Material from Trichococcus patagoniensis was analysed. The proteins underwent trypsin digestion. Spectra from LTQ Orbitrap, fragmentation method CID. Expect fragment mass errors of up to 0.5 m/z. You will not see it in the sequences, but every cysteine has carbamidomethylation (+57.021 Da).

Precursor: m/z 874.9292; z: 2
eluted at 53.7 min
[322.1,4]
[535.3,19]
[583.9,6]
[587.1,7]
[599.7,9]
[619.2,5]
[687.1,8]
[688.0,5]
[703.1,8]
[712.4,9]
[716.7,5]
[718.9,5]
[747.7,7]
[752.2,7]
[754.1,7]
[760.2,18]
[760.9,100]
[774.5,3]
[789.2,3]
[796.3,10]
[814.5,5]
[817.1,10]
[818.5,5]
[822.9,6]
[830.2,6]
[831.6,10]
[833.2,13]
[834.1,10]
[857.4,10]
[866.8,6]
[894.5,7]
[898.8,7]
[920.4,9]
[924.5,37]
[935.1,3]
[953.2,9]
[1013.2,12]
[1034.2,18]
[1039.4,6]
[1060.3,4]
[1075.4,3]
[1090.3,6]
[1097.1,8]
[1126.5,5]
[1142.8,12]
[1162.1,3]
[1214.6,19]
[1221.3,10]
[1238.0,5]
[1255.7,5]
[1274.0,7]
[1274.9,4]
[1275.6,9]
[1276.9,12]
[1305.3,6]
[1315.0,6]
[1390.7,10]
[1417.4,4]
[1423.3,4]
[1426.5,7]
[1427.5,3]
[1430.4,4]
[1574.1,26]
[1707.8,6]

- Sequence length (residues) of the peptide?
  Peptide length = 14 residues.

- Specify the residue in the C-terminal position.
  Arginine (R).

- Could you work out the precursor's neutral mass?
  Mass (neutral) 1747.844 Da, computed as (m/z − 1.00728) × 2.

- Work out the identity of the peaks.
  322.1,y2 +FR
535.3,y4 +NV
920.4,y7 +QWA
1034.2,y8 +N
1276.9,y10 +EI
712.4,y11(2+) +M(ox)
760.9,y12(2+) +P
1214.6,b10
774.5,y6-18
1126.5,b9-17

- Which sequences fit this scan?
  DLPM(ox)EINQWANVFR, 99%

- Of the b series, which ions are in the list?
  b10.

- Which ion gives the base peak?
  m/z 760.9, ion y12(2+), the last 12 residues (PMEINQWANVFR), charge 2+.

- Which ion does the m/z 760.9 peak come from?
  It is y12(2+) at m/z 760.9: the last 12 residues (PMEINQWANVFR), charge 2+.